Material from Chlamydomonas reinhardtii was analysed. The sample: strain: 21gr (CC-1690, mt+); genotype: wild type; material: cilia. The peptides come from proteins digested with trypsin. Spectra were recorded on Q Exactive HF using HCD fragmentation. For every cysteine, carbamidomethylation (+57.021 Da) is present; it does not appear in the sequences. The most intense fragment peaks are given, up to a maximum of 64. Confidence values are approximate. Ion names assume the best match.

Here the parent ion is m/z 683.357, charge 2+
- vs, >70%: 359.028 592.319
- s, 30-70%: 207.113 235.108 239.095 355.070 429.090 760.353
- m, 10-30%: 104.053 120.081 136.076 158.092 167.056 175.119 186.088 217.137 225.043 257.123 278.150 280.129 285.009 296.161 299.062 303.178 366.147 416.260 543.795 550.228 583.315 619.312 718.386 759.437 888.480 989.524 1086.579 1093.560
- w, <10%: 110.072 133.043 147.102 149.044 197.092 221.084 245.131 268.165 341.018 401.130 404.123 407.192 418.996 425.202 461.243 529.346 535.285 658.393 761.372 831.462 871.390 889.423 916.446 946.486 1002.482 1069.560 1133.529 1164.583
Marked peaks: {"y1-NH3": 158.09, "y1": 175.12, "int PPT-H2O": 278.15, "b3": 280.13, "int PPT": 296.16, "y2": 303.18, "y3": 416.26, "int PPTE": 425.20, "y4": 529.35, "y9-NH3++": 535.29, "y9++": 543.80, "y10-H2O++": 583.32, "y10++": 592.32, "y5": 658.39, "y6": 759.44, "y7": 888.48, "y8": 989.52, "y9-NH3": 1069.56, "y9": 1086.58}
Sequence: [Gln->pyro-Glu]-QAPPTETEILQR - 99%
Elemental formula: C59H96N16O21; Calculated monoisotopic mass: 1364.6936 Da; Cleavages seen: 10 of 11; Protein's organism: Chlamydomonas reinhardtii; Neutral mass: 1364.699 Da